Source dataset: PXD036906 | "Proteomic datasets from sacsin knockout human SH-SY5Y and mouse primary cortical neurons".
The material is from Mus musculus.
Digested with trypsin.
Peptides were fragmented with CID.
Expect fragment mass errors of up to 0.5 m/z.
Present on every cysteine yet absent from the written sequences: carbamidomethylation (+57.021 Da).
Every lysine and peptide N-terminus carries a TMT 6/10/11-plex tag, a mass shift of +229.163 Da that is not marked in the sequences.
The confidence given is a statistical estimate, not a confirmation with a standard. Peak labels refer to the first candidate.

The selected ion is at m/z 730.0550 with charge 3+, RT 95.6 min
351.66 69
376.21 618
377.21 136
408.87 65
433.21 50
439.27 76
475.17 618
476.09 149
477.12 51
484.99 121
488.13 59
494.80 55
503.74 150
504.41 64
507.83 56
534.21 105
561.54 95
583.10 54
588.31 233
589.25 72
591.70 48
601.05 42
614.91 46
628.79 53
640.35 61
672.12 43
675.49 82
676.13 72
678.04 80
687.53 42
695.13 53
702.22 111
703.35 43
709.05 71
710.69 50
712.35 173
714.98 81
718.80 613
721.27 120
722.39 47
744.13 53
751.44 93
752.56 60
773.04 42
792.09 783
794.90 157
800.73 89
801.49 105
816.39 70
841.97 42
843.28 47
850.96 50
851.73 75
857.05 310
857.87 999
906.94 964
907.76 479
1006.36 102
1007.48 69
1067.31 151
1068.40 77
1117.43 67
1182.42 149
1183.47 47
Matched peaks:
376.21 y1
475.17 y2
588.31 y3
751.44 y4
1006.36 y7
503.74 y7(2+)
561.54 y8(2+)
1067.31 b7
534.21 b7(2+)
1182.42 b8
591.70 b8(2+)
640.35 b9(2+)
800.73 b12(2+)
857.87 b13(2+)
906.94 b14(2+)
792.09 b12-18(2+)
377.21 y1 M+1
476.09 y2 M+1
589.25 y3 M+1
1007.48 y7 M+1
1068.40 b7 M+1
1183.47 b8 M+1
Putative IDs:
* SYWACAVDPASYLVK [90%]
Modified residues: only the fixed ones | Precursor mass error: -0.4 ppm | Explained intensity: 59% | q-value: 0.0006 | Taxon: Mus musculus | Order not fixed by the main ion series: S1-V7, A10-S11